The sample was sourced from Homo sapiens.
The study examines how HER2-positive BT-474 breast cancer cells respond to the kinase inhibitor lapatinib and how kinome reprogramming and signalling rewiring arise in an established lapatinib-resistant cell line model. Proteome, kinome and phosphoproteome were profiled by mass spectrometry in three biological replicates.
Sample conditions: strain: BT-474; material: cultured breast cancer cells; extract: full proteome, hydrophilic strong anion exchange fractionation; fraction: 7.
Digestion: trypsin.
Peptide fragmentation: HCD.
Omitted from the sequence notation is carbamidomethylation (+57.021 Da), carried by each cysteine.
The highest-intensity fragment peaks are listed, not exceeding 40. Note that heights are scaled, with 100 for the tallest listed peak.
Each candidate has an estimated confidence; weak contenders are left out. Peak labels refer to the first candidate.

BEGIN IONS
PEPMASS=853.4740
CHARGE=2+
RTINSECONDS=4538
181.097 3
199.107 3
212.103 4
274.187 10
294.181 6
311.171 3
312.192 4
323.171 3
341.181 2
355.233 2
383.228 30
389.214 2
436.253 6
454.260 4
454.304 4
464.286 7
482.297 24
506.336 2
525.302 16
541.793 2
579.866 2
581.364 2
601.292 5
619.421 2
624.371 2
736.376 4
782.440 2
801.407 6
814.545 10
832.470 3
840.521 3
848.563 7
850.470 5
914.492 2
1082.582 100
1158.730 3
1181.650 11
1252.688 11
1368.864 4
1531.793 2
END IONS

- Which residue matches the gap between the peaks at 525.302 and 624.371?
  The step is 99.069; valine (V) has residue mass 99.068 and matches it.

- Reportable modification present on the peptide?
  Yes (carbamylation on the N-terminus).

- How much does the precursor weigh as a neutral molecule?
  In daltons, 1704.933, from (m/z − 1.00728) × 2.

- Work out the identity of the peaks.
  int. PT-H2O	181.097
int. PT	199.107
y2	274.187
int. PTL-H2O	294.181
int. PTL	312.192
b3-H2O	323.171
b3	341.181
int. PTLA	383.228
y3	389.214
b4-H2O	436.253
int. PTLAV	482.297
b5	525.302
y10 2+	541.793
y5	601.292
b6	624.371
y15 2+	782.440
y7	801.407
y8	914.492
y10	1082.582
y11	1181.650
y12	1252.688

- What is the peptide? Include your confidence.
  (carb)-VPTLAVPAISLPDDVR
Assignment confidence: very strong, 99%

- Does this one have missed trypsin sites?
  Missed cleavages: none.

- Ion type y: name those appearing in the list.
  y2, y3, y5, y7, y8, y10, y11, y12 and y15.

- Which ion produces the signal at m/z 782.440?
  For m/z 782.440, the assignment is y15 2+: the last 15 residues (PTLAVPAISLPDDVR), charge 2+.

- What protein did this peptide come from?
  DNA (cytosine-5)-methyltransferase 1 (DNMT1, P26358), residues 10 to 25.